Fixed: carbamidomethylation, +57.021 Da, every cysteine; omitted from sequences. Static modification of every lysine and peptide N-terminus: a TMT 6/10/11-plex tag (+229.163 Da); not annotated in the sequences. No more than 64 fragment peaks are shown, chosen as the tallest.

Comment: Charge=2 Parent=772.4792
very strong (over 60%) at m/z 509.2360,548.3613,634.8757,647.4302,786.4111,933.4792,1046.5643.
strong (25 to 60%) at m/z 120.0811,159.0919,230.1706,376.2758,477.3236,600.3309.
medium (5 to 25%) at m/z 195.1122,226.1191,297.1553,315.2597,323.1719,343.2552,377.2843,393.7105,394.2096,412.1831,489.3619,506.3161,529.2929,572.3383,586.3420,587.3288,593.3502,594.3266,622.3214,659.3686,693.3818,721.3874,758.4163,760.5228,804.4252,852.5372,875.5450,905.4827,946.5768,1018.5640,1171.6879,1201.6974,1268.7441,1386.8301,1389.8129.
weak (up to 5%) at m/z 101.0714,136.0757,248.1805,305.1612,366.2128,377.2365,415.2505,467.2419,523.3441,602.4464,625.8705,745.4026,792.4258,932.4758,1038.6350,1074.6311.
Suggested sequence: LYSVSYLLK (90%)
Modifications: only the fixed ones
Chemical formula: C69[13C]8H124N12[15N]2O18
Monoisotopic mass: 1542.9427 Da
Precursor error: +0.7 ppm
Matched intensity: 13%
Cleavages seen: 7 of 8
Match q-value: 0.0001
Precursor neutral mass: 1542.944 Da
Peak assignments: {"376.2758": "y1+", "489.3619": "y2+", "602.4464": "y3+", "852.5372": "y5+", "1038.6350": "y7+", "1201.6974": "y8+", "343.2552": "b1+", "506.3161": "b2+", "593.3502": "b3+", "315.2597": "a1+", "136.0757": "Imm-Y", "230.1706": "cleaved tag"}
Further peaks fit a co-eluting peptide: GQNAWFLPPQADIVATK, 3+, precursor 772.11. Ions: b2+ 415.2505, y2+ 477.3236, b3+ 529.2929, y3+ 548.3613, b4+ 600.3309, y4+ 647.4302, b5+ 786.4111, y6+ 875.5450, b6+ 933.4792, y7+ 946.5768, b7+ 1046.5643, y8+ 1074.6311, y9+ 1171.6879, y10+ 1268.7441

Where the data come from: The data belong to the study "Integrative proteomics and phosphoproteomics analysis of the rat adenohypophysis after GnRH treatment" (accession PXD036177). The biological source of the sample is Rattus norvegicus. Experimental condition: material: adenohypophysis; multiplexed conditions: negative control and GnRH (gonadorelin) treated. The proteins underwent trypsin digestion. Acquisition: HCD on Q Exactive HF.